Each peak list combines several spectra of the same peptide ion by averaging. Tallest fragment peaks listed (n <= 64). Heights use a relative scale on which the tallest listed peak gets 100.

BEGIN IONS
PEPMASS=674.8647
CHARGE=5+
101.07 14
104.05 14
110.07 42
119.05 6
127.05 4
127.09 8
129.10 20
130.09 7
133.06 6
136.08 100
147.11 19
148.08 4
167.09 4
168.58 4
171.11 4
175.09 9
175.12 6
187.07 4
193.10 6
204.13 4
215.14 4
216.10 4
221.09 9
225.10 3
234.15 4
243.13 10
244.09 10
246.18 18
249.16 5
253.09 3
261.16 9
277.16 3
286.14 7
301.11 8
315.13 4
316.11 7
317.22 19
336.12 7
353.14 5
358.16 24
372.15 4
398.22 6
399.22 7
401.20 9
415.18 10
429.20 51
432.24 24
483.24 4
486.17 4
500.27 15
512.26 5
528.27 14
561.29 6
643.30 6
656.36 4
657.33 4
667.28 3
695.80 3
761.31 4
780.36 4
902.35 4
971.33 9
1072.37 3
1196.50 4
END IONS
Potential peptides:
#1 YGDQAMAGMDHSQ(+0.98)MMGHMGHGNMNHMNHGGK (45%)
#2 YGDQ(+0.98)AMAGMDHSQMMGHMGHGNMNHMNHGGK (40%)
These differ only in where the modification sits.
Source protein: Multicopper oxidase CueO (cueO, P36649)
Residues: 371-401
Taxon: Escherichia coli
Fragment annotation for the leading candidate: imm Q at 101.07, imm M at 104.05, imm H at 110.07, y1-H2O at 129.10, y1-NH3 at 130.09, imm Y at 136.08, y1 at 147.11, a2 at 193.10, y2 at 204.13, b2 at 221.09, y3 at 261.16, int(GDQ) at 301.11, int(DQA) at 315.13, b3 at 336.12, int(GDQA) at 372.15, y4 at 398.22, y5 at 512.26, y6 at 643.30, y12++ at 667.28, y13++ at 695.80, y14++ at 761.31, y7 at 780.36, y25+++ at 902.35, y11 at 1196.50

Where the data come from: The sample analysed here came from Escherichia coli. Fragmented using HCD.